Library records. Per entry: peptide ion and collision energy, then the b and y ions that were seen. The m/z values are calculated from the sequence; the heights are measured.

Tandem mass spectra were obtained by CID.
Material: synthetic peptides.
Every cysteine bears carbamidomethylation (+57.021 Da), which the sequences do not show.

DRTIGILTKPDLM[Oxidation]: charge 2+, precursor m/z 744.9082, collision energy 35
1323.7631(3) [b12+]  1217.6810(1) [y11+]
1210.6790(15) [b11+]  1116.6333(2) [y10+]
1095.6521(7) [b10+]  1003.5493(5) [y9+]
998.5993(100) [b9+]  946.5278(2) [y8+]
870.5043(28) [b8+]  833.4437(16) [y7+]
769.4567(28) [b7+]  720.3597(14) [y6+]
687.3947(85) [y12++]  662.3852(22) [b12++]
656.3726(50) [b6+]  619.3120(13) [y5+]
609.3441(4) [y11++]  605.8431(29) [b11++]
548.3297(4) [b10++]  543.2885(4) [b5+]
502.2783(2) [y9++]  491.2170(55) [y4+]
486.2671(6) [b4+]  473.7675(2) [y8++]
417.2255(1) [y7++]  394.1642(5) [y3+]
385.2320(2) [b7++]  373.1830(2) [b3+]
328.6899(1) [b6++]  279.1373(12) [y2+]
272.1353(2) [b2+]

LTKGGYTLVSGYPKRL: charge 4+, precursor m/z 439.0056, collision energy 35
834.4720(4) [b8+]  820.4676(1) [y7+]
820.4620(1) [y15++]  733.4355(1) [y6+]
733.4061(1) [b14++]  721.3879(8) [b7+]
705.8906(2) [y13++]  677.3799(1) [y12++]
676.4141(1) [y5+]  620.3402(7) [b6+]
567.3375(10) [y10++]  547.3104(29) [y15+++]
541.3069(31) [b15+++]  539.3006(1) [b11++]
516.8137(38) [y9++]  513.6278(19) [y14+++]
510.7899(8) [b10++]  489.2732(1) [b14+++]
470.9295(1) [y13+++]  460.2716(100) [y8++]
457.2769(1) [b5+]  432.9152(5) [y11+++]
417.7396(9) [b8++]  416.2980(1) [y3+]
410.7374(42) [y7++]  378.5608(10) [y10+++]
367.2214(5) [y6++]  361.1976(8) [b7++]
344.8782(11) [y9+++]  343.2340(4) [b3+]
310.6738(2) [b6++]  307.1835(7) [y8+++]
288.2030(1) [y2+]  257.1790(2) [y4++]
245.1500(1) [y6+++]  229.1421(1) [b5++]
226.1429(1) [y5+++]  215.1390(4) [b2+]
200.6314(1) [b4++]  132.1019(1) [y1+]

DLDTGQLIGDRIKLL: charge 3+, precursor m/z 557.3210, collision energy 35
1297.6747(1) [b12+]  1184.5906(1) [b11+]
1040.6826(1) [y9+]  1028.4895(1) [b10+]
927.5986(1) [y8+]  913.4625(1) [b9+]
856.4411(1) [b8+]  814.5145(1) [y7+]
777.9643(1) [y14++]  769.9305(3) [b14++]
757.4930(1) [y6+]  743.3570(1) [b7+]
721.4223(100) [y13++]  713.3884(11) [b13++]
663.9088(14) [y12++]  642.4661(3) [y5+]
630.2729(1) [b6+]  613.3850(12) [y11++]
592.7990(3) [b11++]  584.8743(3) [y10++]
520.8450(2) [y9++]  502.2144(1) [b5+]
486.3650(1) [y4+]  464.3029(2) [y8++]
445.1929(3) [b4+]  407.7609(4) [y7++]
379.2502(1) [y6++]  373.2809(1) [y3+]
344.1452(4) [b3+]  321.7367(1) [y5++]
245.1860(1) [y2+]  229.1183(5) [b2+]
187.1441(1) [y3++]

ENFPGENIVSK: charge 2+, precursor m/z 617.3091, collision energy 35
1104.5684(3) [y10+]  1087.5055(3) [b10+]
1000.4734(6) [b9+]  990.5255(9) [y9+]
901.4050(2) [b8+]  843.4570(100) [y8+]
788.3210(1) [b7+]  746.4043(11) [y7+]
689.3828(3) [y6+]  674.2780(1) [b6+]
560.3402(11) [y5+]  552.7878(4) [y10++]
545.2354(2) [b5+]  495.7664(24) [y9++]
488.2140(2) [b4+]  446.2973(4) [y4+]
422.2322(73) [y8++]  391.1612(16) [b3+]
345.1951(12) [y6++]  333.2133(9) [y3+]
244.0928(8) [b2+]  234.1448(11) [y2+]

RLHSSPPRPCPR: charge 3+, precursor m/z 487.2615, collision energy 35
1053.5259(1) [y9+]  931.5220(1) [b8+]
879.4618(2) [y7+]  782.4090(1) [y6+]
775.4210(2) [b7+]  685.3563(2) [y5+]
678.3682(4) [b6+]  652.3380(100) [y11++]
643.3328(25) [b11++]  595.7960(67) [y10++]
594.8064(30) [b10++]  581.3154(57) [b5+]
529.2551(77) [y4+]  527.2665(22) [y9++]
514.7911(1) [b9++]  494.2834(2) [b4+]
483.7505(1) [y8++]  466.2647(40) [b8++]
440.2345(25) [y7++]  432.2024(85) [y3+]
407.2514(17) [b3+]  391.7081(13) [y6++]
343.1818(1) [y5++]  339.6877(4) [b6++]
291.1613(6) [b5++]  272.1717(7) [y2+]
270.1924(7) [b2+]  265.1312(7) [y4++]
247.6453(2) [b4++]  204.1293(5) [b3++]
175.1190(9) [y1+]

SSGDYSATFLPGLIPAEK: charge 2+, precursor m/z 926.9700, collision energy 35
1706.8271(1) [b17+]  1678.8687(1) [y16+]
1621.8472(1) [y15+]  1577.7845(1) [b16+]
1506.8203(1) [y14+]  1506.7474(1) [b15+]
1409.6947(36) [b14+]  1343.7570(7) [y13+]
1296.6107(8) [b13+]  1256.7249(7) [y12+]
1185.6877(18) [y11+]  1183.5266(1) [b12+]
1126.5051(1) [b11+]  1084.6401(17) [y10+]
1029.4524(32) [b10+]  937.5717(25) [y9+]
916.3683(7) [b9+]  883.4540(1) [y17++]
839.9380(1) [y16++]  824.4876(100) [y8+]
811.4272(1) [y15++]  769.2999(5) [b8+]
727.4349(3) [y7+]  670.4134(1) [y6+]
668.2522(5) [b7+]  597.2151(2) [b6+]
593.3475(1) [y11++]  557.3293(10) [y5+]
542.8237(1) [y10++]  510.1831(3) [b5+]
469.2895(1) [y9++]  444.2453(52) [y4+]
347.1925(1) [y3+]  347.1198(1) [b4+]
276.1554(1) [y2+]